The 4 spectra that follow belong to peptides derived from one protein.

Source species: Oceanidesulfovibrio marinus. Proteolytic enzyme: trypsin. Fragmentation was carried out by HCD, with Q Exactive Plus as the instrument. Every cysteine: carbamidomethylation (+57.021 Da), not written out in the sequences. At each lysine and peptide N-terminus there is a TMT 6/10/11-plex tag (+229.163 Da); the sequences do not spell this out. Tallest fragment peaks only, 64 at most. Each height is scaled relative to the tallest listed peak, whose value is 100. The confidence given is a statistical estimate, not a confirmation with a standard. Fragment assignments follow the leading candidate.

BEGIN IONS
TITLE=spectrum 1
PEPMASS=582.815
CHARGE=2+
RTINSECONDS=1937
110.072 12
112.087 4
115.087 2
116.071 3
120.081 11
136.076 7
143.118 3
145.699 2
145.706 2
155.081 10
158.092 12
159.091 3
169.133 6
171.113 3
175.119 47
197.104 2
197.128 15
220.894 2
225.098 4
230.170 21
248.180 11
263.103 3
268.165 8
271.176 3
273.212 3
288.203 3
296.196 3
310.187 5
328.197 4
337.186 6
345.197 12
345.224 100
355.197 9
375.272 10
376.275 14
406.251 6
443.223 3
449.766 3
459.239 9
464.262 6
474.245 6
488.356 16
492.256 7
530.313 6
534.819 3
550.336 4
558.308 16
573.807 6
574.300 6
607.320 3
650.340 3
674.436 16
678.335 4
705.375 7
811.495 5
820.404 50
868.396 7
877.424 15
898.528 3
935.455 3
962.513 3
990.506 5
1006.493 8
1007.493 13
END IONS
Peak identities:
y1 +R: 175.12
y2 +L: 288.20
y3 +G: 345.22
y5 +FD: 607.32
b1 +D: 345.20
b2 +N: 459.24
b3 +V: 558.31
b4 +F: 705.38
b5 +D: 820.40
b6 +G: 877.42
b7 +L: 990.51
y1-17: 158.09
y2-17: 271.18
y3-17: 328.20
y4-17: 443.22
a3: 530.31
a7: 962.51
parent-18^2: 573.81
parent-17^2: 574.30
int GL-28: 143.12
int GL: 171.11
int FD: 263.10
imm. R-17: 112.09
imm. F: 120.08
tag ion: 230.17
Possible sequences:
* DNVFDGLR - firm, 99%

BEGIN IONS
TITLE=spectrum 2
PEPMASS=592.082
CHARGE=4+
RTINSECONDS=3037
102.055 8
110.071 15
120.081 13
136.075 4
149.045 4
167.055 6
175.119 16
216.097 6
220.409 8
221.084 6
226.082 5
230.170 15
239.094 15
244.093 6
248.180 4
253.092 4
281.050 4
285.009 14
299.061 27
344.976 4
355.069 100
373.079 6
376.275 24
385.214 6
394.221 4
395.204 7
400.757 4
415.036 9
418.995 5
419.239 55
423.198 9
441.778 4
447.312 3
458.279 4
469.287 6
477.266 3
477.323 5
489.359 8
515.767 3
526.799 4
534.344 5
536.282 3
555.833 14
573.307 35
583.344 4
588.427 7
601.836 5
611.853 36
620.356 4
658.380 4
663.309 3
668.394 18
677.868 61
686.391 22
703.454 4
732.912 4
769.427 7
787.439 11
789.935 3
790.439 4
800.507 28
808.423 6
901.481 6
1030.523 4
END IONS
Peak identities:
y1 +K: 376.28
y2 +I: 489.36
y3 +V: 588.43
y4 +D: 703.45
y5 +P: 800.51
y5^2: 400.76
y6^2 +H: 469.29
y7^2 +D: 526.80
y8^2 +L: 583.34
y9^2 +G: 611.85
y10^2 +L: 668.39
y11^2 +E: 732.91
y12^2 +N: 789.94
b2 +LD: 458.28
b3 +D: 573.31
b4 +L: 686.39
b5 +T: 787.44
b6 +N: 901.48
b7 +E: 1030.52
b5-18: 769.43
int GLDH: 423.20
imm. E: 102.06
imm. H: 110.07
tag ion: 230.17
y12^2 13C: 790.44
Possible sequences:
* LDDLTNELGLDHPDVIK - firm, 99%

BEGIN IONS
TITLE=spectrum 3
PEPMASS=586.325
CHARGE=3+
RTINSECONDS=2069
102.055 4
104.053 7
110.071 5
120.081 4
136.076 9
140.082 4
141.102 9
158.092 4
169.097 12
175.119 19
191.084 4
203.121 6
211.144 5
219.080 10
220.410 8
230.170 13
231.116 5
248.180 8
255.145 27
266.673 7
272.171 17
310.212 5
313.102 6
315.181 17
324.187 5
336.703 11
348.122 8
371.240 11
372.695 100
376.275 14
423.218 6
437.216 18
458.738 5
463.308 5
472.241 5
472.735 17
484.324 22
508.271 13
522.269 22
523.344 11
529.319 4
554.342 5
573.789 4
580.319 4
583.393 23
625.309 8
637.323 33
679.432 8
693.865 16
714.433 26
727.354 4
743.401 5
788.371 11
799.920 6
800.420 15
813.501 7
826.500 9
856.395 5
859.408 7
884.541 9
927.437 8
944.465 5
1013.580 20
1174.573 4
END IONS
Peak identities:
y1 +R: 175.12
y2 +P: 272.17
y3 +V: 371.24
y4 +L: 484.32
y5 +V: 583.39
y6 +M: 714.43
y7 +V: 813.50
y8 +A: 884.54
y9 +E: 1013.58
b3^2 +QRD: 315.18
b4^2 +D: 372.70
b5^2 +E: 437.22
b6 +A: 944.47
b6^2: 472.74
b7^2 +V: 522.27
b8 +M: 1174.57
b9^2 +V: 637.32
b10^2 +L: 693.87
b11^2 +V: 743.40
y1-17: 158.09
y2-17: 255.15
b4-17: 727.35
b5-17: 856.40
b6-17: 927.44
parent-18^3: 580.32
int VM-28: 203.12
int VM: 231.12
int LVP: 310.21
imm. E: 102.06
imm. M: 104.05
tag ion: 230.17
Possible sequences:
* QRDDEAVMVLVPR - firm, 99%

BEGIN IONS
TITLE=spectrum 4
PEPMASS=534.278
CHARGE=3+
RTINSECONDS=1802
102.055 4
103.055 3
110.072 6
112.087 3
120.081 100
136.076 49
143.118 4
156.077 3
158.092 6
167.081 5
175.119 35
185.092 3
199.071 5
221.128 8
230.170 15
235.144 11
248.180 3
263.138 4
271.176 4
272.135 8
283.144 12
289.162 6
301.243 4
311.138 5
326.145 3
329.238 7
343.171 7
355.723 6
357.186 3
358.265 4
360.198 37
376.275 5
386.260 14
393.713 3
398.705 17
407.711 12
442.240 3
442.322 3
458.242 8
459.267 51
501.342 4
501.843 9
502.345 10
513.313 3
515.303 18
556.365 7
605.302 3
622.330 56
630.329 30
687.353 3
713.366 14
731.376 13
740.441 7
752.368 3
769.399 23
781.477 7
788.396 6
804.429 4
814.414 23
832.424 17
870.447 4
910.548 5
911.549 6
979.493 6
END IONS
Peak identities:
y1 +R: 175.12
y2 +N: 289.16
y3 +A: 360.20
y4 +V: 459.27
y5 +Y: 622.33
y6 +F: 769.40
y7 +T: 870.45
b2 +GV: 386.26
b3 +E: 515.30
b4 +D: 630.33
b5 +T: 731.38
b6 +T: 832.42
b7 +F: 979.49
y1-17: 158.09
y2-17: 272.14
y3-17: 343.17
y4-17: 442.24
y5-17: 605.30
y6-17: 752.37
b5-18: 713.37
b6-18: 814.41
a2: 358.27
a6: 804.43
int YV-28: 235.14
int YV: 263.14
int FY-28: 283.14
int FY: 311.14
imm. E: 102.06
imm. R-17: 112.09
imm. F: 120.08
imm. Y: 136.08
tag ion: 230.17
Possible sequences:
* GVEDTTFYVANR - firm, 99%
Looks chimeric with: VINPGALR, 2+, precursor 534.84. Ions: b2 442.32, y5 513.31, b3 556.37, y7 740.44, b6 781.48

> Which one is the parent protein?
Malto-oligosyltrehalose synthase (treY, A0ABX6NFD4).

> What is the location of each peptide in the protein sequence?
LDDLTNELGLDHPDVIK (185-201), DNVFDGLR (325-332), GVEDTTFYVANR (550-561), QRDDEAVMVLVPR (858-870).

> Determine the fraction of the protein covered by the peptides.
Covered: 50 of 934 residues = 5%.